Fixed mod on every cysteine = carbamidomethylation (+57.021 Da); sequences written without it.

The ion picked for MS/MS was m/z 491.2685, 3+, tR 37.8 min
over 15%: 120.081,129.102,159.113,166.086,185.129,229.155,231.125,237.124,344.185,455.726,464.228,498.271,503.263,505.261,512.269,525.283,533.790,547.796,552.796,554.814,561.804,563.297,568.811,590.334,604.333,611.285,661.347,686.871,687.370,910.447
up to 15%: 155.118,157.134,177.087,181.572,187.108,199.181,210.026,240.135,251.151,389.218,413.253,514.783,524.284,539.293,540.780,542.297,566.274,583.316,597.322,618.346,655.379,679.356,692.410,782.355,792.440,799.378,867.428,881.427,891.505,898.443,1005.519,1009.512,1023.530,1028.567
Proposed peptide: VSEKHEGNKIIAF (prob. 99%)
Modifications: none | Theoretical neutral mass: 1470.7831 Da | Error: +0.4 ppm | Cleavages seen: 9 of 12 | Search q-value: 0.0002 | From protein: 1,4-alpha-glucan-branching enzyme (GBE1, Q04446) | Location: 604-616 | Taxon: Homo sapiens | Order not shown by the fragments: E3-K4, E6-N8
What each peak is:
ion	m/z
y1	166.086
y2	237.124
y8	891.505
y9	1028.567
y9^2+	514.783
y12^2+	686.871
b2	187.108
b8	881.427
b9	1009.512
b9^2+	505.261
b10^2+	561.804
b11^2+	618.346
b5-H2O	563.297
b10-H2O^2+	552.796
a2	159.113
int. GNKI	413.253
imm(F)	120.081
y12^2+ 13C	687.370

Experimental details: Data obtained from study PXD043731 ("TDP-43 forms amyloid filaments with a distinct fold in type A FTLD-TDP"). Taxon: Homo sapiens. Cleavage enzyme: chymotrypsin. Recorded with HCD fragmentation (instrument: Orbitrap Eclipse).